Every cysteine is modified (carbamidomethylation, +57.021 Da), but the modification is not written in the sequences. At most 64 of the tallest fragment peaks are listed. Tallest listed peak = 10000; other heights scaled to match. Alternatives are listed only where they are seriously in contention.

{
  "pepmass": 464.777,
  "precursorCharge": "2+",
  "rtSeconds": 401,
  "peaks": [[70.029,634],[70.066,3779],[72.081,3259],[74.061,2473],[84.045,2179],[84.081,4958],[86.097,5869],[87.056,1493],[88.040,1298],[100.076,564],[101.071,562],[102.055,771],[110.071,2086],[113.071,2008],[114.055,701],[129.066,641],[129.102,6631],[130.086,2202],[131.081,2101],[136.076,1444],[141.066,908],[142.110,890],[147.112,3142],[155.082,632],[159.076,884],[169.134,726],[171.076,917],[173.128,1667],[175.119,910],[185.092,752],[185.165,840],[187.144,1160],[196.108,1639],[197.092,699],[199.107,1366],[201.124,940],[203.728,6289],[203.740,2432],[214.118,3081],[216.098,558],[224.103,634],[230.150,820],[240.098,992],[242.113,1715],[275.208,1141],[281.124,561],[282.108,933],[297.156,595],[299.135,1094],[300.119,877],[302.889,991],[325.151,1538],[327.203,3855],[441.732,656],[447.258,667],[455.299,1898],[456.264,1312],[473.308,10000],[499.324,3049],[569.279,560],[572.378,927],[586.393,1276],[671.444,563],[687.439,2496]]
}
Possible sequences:
1. (+26.02)-NTTIPTKK, fairly confident
Mods: an acetaldehyde adduct on the N-terminus
Monoisotopic mass: 927.5389 Da
Matched intensity: 54%
Cleavages seen: 6 of 7
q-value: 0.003
Source protein: Stress-70 protein, mitochondrial (Hspa9, P38647)
Residues: 461-468
Marked peaks:
y1+	147.11
y2+	275.21
y4+	473.31
y5+	586.39
y6+	687.44
b1+	141.07
b2+	242.11
y1-H2O+	129.10
y1-NH3+	130.09
y4-H2O+	455.30
b2-H2O+	224.10
b3-H2O+	325.15
a1+	113.07
a2+	214.12
parent-NH3++	456.26
int. PTK	327.20
immonium P	70.07
immonium T	74.06
immonium K-NH3	84.08
immonium L/I	86.10
immonium N	87.06

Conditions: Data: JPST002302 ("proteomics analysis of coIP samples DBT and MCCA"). Organism: Mus musculus. Conditions of this sample: treatment: IgG control pull-down. Protein cleavage by trypsin. Fragmentation by HCD; spectra measured on Q Exactive.